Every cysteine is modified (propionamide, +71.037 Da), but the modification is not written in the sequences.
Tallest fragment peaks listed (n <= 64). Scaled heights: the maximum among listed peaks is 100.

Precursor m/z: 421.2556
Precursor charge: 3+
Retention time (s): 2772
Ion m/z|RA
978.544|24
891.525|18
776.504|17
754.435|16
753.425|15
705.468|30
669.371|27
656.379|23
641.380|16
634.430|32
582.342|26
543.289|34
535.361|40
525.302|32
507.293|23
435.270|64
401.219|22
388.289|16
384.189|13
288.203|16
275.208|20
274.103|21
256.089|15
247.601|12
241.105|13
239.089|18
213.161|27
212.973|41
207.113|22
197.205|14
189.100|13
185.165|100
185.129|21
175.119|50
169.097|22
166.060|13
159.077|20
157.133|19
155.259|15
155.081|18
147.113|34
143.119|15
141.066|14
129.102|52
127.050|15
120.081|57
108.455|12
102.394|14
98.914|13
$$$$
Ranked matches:
1. VLASDAAVFLKK (99%)
Modified residues: none
Formula: C59H100N14O16
Theoretical neutral mass: 1260.7442 Da
Precursor error: +0.6 ppm
Explained intensity: 40%
Bonds covered: 9 of 11
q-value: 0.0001
Protein: Epidermal growth factor receptor pathway substrate 15 (EPS15, A0A3Q1NM87)
Assignments:
  147.113 y1
  275.208 y2
  388.289 y3
  535.361 y4
  634.430 y5
  705.468 y6
  776.504 y7
  891.525 y8
  525.302 y10^2+
  213.161 b2
  129.102 y1-H2O
  185.165 a2
  274.103 int. ASD
  120.081 immonium F

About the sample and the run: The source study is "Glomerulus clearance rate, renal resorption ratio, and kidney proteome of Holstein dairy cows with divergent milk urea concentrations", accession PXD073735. Sample: Bos taurus. Sample details: strain: German Holstein; material: kidney cortex and medulla; medium: total mixed ration, 15% crude protein. The proteins underwent trypsin digestion. The spectra were recorded on Q Exactive HF.